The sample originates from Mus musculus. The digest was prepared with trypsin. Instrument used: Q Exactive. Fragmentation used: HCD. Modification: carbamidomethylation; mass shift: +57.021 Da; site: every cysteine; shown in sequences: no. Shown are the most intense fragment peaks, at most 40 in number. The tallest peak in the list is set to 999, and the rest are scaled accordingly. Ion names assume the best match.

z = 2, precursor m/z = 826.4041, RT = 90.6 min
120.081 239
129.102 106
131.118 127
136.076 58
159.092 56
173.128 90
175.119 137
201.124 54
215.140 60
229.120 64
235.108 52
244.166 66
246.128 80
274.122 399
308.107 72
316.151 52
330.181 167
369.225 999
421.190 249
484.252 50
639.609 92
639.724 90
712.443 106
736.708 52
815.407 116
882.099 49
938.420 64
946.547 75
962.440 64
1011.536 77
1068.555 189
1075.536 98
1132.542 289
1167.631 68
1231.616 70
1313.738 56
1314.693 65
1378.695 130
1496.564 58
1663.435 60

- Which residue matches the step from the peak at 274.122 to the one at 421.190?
  Gap of 147.068 observed, consistent with residue mass 147.068 for phenylalanine (F).

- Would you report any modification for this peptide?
  Yes, the peptide has oxidation on M7.

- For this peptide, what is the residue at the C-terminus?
  Arginine (R).

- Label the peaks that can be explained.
  369.225: y3, 274.122: b2, 1132.542: y10, 421.190: b3, 120.081: imm F, 1068.555: y10-64, 175.119: y1, 1378.695: y12, 815.407: y7, 1075.536: y9, 246.128: a2, 308.107: CF internal, 1231.616: y11, 1314.693: y12-64, 229.120: ID internal, 962.440: y8, 201.124: ID-28 internal, 484.252: y4

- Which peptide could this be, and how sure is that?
  LCFVGLM(+15.99)SMIDPPR
Confidence: almost certain

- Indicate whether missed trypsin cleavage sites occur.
  No.

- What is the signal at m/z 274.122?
  Ion: b2. m/z: 274.122. Corresponds to the first 2 residues (LC), charge 1+.

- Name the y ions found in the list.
  y1, y3, y4, y7, y8, y9, y10, y11 and y12.